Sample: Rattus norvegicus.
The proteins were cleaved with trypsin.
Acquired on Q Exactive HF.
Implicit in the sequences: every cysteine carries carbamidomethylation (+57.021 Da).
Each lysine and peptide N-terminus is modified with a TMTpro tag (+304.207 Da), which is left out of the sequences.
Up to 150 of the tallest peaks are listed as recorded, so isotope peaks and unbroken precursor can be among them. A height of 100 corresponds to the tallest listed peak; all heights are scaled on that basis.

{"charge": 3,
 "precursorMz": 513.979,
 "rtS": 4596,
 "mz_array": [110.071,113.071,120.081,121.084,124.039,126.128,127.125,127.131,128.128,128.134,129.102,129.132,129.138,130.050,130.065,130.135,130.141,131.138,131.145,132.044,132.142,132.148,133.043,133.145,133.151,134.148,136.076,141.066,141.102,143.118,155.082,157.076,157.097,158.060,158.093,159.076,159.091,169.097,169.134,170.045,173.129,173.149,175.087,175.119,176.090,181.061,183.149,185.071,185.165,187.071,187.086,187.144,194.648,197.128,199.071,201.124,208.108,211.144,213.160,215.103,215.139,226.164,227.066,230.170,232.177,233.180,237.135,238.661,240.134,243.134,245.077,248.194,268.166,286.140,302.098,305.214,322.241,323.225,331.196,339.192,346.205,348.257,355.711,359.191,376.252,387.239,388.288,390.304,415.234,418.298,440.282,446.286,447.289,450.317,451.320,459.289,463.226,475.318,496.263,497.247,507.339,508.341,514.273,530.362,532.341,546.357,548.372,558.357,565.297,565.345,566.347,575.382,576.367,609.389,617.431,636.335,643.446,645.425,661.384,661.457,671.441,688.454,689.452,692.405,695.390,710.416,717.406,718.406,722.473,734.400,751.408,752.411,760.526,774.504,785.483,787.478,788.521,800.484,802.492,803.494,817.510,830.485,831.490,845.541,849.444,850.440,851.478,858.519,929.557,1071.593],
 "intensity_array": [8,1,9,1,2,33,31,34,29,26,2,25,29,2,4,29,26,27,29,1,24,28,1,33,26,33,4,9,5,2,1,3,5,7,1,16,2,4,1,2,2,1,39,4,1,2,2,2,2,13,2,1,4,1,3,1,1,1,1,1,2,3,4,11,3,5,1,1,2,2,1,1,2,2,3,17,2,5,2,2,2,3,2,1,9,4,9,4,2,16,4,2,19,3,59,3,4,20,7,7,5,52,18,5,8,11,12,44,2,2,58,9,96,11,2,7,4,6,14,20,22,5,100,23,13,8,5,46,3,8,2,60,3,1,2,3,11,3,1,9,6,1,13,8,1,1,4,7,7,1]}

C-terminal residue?
K, lysine.

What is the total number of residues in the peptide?
Residue count: 9.

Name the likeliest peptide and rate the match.
  LGTLVGEDK (99%)

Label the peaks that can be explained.
126.128 reporter, 127.125 reporter, 127.131 reporter, 128.128 reporter, 128.134 reporter, 129.102 int. VG-CO, 129.132 reporter, 129.138 reporter, 130.135 reporter, 130.141 reporter, 131.138 reporter, 131.145 reporter, 132.142 reporter, 132.148 reporter, 133.145 reporter, 133.151 reporter, 134.148 reporter, 141.066 int. GT-H2O, 157.097 int. VG, 159.076 int. GT, 185.165 int. LV-CO, 187.071 int. GE, 187.144 int. TL-CO, 197.128 int. TL-H2O, 213.160 int. LV, 215.139 int. TL, 226.164 y1²⁺, 227.066 int. ED-H2O, 245.077 int. ED, 286.140 int. VGE, 302.098 int. GED, 305.214 cleaved tag, 339.192 y3-H2O²⁺, 390.304 a1, 418.298 b1, 451.320 y1, 475.318 b2, 548.372 a3, 558.357 b3-H2O, 566.347 y2, 576.367 b3, 661.457 a4, 671.441 b4-H2O, 689.452 b4, 695.390 y3, 734.400 y4-H2O, 752.411 y4, 760.526 a5, 788.521 b5, 845.541 b6, 851.478 y5, 1071.593 b8-H2O

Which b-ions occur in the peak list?
b1, b2, b3, b4, b5 and b6.

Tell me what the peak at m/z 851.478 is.
Assignment for m/z 851.478: y5, i.e. the last 5 residues (VGEDK), charge 1+.

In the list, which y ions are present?
y1, y2, y3, y4 and y5.